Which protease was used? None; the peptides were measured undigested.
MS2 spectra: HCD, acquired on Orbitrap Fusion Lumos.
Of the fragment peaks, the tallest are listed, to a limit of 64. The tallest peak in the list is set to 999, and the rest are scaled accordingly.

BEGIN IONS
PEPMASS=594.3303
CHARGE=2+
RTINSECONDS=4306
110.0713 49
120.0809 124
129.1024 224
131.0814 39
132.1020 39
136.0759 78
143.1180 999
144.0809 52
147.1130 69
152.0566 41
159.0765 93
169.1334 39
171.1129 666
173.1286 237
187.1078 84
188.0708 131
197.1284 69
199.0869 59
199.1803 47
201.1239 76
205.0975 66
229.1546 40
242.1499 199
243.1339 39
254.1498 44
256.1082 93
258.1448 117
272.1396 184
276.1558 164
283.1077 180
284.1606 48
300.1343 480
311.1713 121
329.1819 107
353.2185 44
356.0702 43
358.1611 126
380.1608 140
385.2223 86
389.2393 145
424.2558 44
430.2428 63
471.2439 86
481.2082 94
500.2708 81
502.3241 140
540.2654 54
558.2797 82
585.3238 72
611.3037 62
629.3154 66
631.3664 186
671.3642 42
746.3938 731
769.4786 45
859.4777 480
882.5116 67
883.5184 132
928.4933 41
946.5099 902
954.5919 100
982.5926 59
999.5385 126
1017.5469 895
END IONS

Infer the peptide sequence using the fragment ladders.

Taking the precursor at m/z 594.3303 with its charge of 2+, we get a neutral mass of 1186.646 Da.

y ions read from the C-terminal end; the starting point is water plus a proton (19.018):
y1 147.1130: +128.0952 = K
y2 276.1558: +129.0428 = E
y3 389.2393: +113.0835 = L/I
y4 502.3241: +113.0848 = L/I
y5 631.3664: +129.0423 = E
y6 746.3938: +115.0274 = D
y7 859.4777: +113.0839 = L/I
y8 946.5099: +87.0322 = S
y9 1017.5469: +71.0370 = A
The gap from the last y ion to the whole peptide (MH+) is 170.11, which corresponds to a gap (could be A + V, or G + L/I, in either order)

b ladder (N-terminus first), start = proton (1.007):
b2 171.1129: +170.1056 = a gap (could be A + V, or G + L/I, in either order)
b3 242.1499: +71.0370 = A
b4 329.1819: +87.0320 = S

Reading, N- to C-terminus: {170.1056}ASLDELLEK (unresolved stretches are given as masses). Mass does not tell L from I, so L stands for either.

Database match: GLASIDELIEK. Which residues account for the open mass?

GL accounts for the 170.1056 gap (calc. 170.106).
Its calculated mass is 1186.645 Da, and the precursor gives 1186.646.

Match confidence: 99%
Identified fragments: y1+ at 147.1130, y2+ at 276.1558, y3+ at 389.2393, y4+ at 502.3241, y5+ at 631.3664, y6+ at 746.3938, y7+ at 859.4777, y7++ at 430.2428, y8+ at 946.5099, y9+ at 1017.5469, b2+ at 171.1129, b3+ at 242.1499, b4+ at 329.1819, y1-H2O+ at 129.1024, y2-H2O+ at 258.1448, y8-H2O+ at 928.4933, y9-H2O+ at 999.5385, y9-H2O++ at 500.2708, b4-H2O+ at 311.1713, b5-H2O+ at 424.2558, a2+ at 143.1180, parent-H2O++ at 585.3238, AS-CO internal at 131.0814, AS internal at 159.0765, SI-CO internal at 173.1286, SI internal at 201.1239, EL internal at 243.1339, IDE internal at 358.1611, IDEL internal at 471.2439